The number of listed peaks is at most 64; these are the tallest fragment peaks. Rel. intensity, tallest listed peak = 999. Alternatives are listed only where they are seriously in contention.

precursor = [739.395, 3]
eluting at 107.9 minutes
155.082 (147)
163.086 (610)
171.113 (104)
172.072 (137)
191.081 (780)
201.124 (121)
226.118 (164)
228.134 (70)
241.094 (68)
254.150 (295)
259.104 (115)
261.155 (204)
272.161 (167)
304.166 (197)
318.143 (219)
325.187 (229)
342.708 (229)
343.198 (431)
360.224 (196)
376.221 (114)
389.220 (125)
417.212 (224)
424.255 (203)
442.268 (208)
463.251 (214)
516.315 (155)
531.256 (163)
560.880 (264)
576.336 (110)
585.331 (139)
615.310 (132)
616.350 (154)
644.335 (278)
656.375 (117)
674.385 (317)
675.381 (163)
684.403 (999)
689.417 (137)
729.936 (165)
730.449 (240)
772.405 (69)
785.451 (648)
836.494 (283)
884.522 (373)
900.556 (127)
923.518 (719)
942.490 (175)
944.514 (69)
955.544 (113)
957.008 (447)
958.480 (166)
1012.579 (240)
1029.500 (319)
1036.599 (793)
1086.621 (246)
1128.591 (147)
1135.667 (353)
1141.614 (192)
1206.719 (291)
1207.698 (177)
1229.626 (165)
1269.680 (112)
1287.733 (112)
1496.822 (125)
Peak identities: 261.16 (y_2); 360.22 (y_3); 516.32 (y_5); 684.40 (y_7); 342.71 (y_7(2+)); 785.45 (y_8); 884.52 (y_9); 1012.58 (y_11); 1141.61 (y_12); 1269.68 (y_13); 1496.82 (y_16); 957.01 (y_20(2+)); 191.08 (b_1); 304.17 (b_2); 343.20 (y_3-NH3); 442.27 (y_4-NH3); 163.09 (a_1); 155.08 (int. PG); 171.11 (int. GI); 201.12 (int. VT); 226.12 (int. PAG); 228.13 (int. GGI); 254.15 (int. AVT-H2O); 272.16 (int. AVT); 318.14 (int. PGY); 325.19 (int. PAGV); 417.21 (int. PGYV); 424.26 (int. PAGVV); 531.26 (int. PGYVGG)
Peptide call: (carb)-FLPGYVGGIQEGAVTPAGVVNK
Assignment confidence: almost certain
Other possibilities: -
Explained intensity: 53%
Cleavages seen: 12 of 21

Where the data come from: The sample was sourced from Homo sapiens. Experimental condition: strain: NB4; material: cells; medium: RPMI-1640; method: label-free nanoLC-MS/MS, Q Exactive, Top10 HCD. Proteins were digested with trypsin. The spectra were recorded with HCD fragmentation.